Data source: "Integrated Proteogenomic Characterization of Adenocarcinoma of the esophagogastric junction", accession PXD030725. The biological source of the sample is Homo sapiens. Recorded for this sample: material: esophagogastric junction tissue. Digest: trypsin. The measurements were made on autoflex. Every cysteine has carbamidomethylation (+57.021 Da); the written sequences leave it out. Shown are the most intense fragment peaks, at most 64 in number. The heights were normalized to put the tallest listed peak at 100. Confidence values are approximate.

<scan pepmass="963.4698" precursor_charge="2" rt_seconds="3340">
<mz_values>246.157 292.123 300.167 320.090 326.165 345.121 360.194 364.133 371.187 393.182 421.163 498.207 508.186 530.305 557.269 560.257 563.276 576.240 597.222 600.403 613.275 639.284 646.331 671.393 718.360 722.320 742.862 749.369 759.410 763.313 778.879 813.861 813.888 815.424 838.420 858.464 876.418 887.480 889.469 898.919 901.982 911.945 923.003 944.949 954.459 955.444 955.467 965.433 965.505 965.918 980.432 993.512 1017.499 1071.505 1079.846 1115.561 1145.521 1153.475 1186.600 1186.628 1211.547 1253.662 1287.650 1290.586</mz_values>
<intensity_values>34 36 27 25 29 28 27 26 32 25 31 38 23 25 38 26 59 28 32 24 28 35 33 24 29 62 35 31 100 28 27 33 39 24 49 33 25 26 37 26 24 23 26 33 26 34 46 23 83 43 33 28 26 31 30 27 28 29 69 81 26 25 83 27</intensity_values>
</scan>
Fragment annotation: 759.410 = y7+ | 1287.650 = y12+ | 1186.628 = y11+ | 722.320 = b7-H2O+ | 838.420 = y16++ | 639.284 = b6+ | 246.157 = y2+ | 646.331 = y6+ | 360.194 = y3+ | 1115.561 = y10+ | 954.459 = p-H2O++ | 887.480 = y8+ | 508.186 = b5-H2O+
Peptide: YSSMGITADLQLNTANAR, 98%
Mods: none
Theoretical neutral mass: 1924.9313 Da
Precursor mass error: -3.2 ppm
Taxon: Homo sapiens
Observed mass: 1924.925 Da
Residues the ladder does not order: Y1-S2, S3-I6, D9-L10, N13-A15, A17-R18